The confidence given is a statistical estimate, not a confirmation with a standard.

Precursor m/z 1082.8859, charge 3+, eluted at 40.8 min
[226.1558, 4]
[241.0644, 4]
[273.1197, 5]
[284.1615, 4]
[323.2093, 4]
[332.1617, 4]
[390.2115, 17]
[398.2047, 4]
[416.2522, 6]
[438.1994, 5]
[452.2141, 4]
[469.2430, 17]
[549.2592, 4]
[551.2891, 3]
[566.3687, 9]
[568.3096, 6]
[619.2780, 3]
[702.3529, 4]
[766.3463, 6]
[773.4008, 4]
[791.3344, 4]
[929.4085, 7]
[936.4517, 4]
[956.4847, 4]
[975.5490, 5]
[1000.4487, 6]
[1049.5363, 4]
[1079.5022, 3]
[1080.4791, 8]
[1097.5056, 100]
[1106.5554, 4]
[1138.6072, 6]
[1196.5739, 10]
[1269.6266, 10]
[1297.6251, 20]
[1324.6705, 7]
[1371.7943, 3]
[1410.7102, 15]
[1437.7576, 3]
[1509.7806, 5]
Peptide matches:
* MKEIAEAYLGYPVSNAVITVPAYFNDSQR 99%
Mods: none | Calculated mass: 3245.6067 Da | Precursor error: +9.0 ppm | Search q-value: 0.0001 | Neutral mass: 3245.636 Da
Assignments: int. SNA = 273.1197, int. PVS = 284.1615, int. PAY = 332.1617, y3+ = 390.2115, int. PVSN = 398.2047, int. PVSNA = 469.2430, y9++ = 549.2592, int. PVSNAV = 568.3096, y5+ = 619.2780, b6+ = 702.3529, y6+ = 766.3463, b7+ = 773.4008, y7+ = 929.4085, b8+ = 936.4517, y8+ = 1000.4487, b9+ = 1049.5363, y9-H2O+ = 1079.5022, y9-NH3+ = 1080.4791, y9+ = 1097.5056, b10+ = 1106.5554, y10+ = 1196.5739, b11+ = 1269.6266, y11+ = 1297.6251, y12+ = 1410.7102, y13+ = 1509.7806

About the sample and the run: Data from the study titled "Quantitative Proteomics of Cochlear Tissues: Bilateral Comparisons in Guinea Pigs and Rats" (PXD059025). Species in the dataset: Rattus norvegicus and Cavia porcellus. Whole cochlea protein extraction, SDS-PAGE separation (about 90 µg protein), in-gel trypsin digestion of gel slices; nanoLC (UltiMate 3000) on Q Exactive Orbitrap, data-dependent top-10 MS/MS, label-free. The proteins had been digested by trypsin. The fragmentation method was HCD, and the measurements were made on Q Exactive.